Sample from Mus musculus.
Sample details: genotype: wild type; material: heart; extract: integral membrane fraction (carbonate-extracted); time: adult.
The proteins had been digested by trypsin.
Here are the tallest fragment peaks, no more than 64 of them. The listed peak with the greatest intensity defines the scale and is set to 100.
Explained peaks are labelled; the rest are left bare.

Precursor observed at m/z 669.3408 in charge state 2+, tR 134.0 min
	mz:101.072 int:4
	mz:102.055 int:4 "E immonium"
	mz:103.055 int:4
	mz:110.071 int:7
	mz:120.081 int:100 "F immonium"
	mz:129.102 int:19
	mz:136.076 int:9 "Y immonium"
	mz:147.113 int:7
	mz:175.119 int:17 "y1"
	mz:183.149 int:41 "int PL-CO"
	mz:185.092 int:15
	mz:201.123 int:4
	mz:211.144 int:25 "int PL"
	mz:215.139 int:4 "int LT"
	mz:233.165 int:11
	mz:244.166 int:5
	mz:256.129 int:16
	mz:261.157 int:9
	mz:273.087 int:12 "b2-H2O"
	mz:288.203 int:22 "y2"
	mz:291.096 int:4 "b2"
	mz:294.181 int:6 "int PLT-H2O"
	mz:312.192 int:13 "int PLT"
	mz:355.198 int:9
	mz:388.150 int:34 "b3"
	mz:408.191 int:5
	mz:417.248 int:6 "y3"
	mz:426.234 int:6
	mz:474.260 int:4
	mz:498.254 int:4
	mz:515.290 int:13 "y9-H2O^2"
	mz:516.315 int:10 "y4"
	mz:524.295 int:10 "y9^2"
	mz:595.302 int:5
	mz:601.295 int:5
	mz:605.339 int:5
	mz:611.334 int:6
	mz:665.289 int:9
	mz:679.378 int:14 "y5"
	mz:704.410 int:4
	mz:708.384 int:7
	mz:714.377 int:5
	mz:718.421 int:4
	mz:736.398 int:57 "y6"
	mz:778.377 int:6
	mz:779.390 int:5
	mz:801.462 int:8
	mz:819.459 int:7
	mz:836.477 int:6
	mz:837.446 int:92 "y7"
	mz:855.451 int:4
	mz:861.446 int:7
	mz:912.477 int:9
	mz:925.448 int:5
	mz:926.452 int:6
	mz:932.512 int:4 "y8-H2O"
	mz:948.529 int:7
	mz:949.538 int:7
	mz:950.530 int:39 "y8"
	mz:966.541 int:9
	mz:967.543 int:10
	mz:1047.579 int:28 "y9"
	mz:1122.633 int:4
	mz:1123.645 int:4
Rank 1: [+27.9949]-DFPLTGYVELR (prob. 85%)
Formula: C62H92N14O19
Theoretical neutral mass: 1336.6663 Da
Error: +0.5 ppm
Cleavages seen: 9 of 10
Protein: NADH dehydrogenase [ubiquinone] iron-sulfur protein 3, mitochondrial (Ndufs3, Q9DCT2)
Location: 200-210
Species: Mus musculus